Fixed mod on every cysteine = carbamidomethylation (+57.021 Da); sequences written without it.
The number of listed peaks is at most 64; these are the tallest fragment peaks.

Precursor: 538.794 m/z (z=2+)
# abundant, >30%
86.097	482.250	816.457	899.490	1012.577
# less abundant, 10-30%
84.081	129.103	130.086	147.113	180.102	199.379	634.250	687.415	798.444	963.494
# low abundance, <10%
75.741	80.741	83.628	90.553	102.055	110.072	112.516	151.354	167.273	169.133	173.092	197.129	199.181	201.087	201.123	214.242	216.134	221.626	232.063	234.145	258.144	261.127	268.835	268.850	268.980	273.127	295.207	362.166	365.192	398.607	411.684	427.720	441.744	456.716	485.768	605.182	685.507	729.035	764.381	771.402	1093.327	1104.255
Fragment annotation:
m/z 84.08: imm. K-NH3
m/z 86.10: imm. L/I
m/z 102.06: imm. E
m/z 129.10: y1-H2O
m/z 130.09: y1-NH3
m/z 147.11: y1
m/z 197.13: b2-CH4SO
m/z 201.12: internal-LS
m/z 216.13: y2-H2O
m/z 234.15: y2
m/z 261.13: b2
m/z 482.25: y8 2+
m/z 687.42: y6
m/z 798.44: y7-H2O
m/z 816.46: y7
m/z 899.49: y8-CH4SO
m/z 963.49: y8
Match: IM(ox)ESRPLSK (0.99)
Elemental formula: C45H81N13O15S
Bonds covered: 5 of 8
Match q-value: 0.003
Protein: Small ribosomal subunit protein uS17 (rpsQ, A0A0B7H043)

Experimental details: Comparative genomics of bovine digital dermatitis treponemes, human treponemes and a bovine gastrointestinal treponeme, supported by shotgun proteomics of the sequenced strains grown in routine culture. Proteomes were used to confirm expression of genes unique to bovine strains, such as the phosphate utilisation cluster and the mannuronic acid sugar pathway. Proteolysis: trypsin. The instrument was Q Exactive.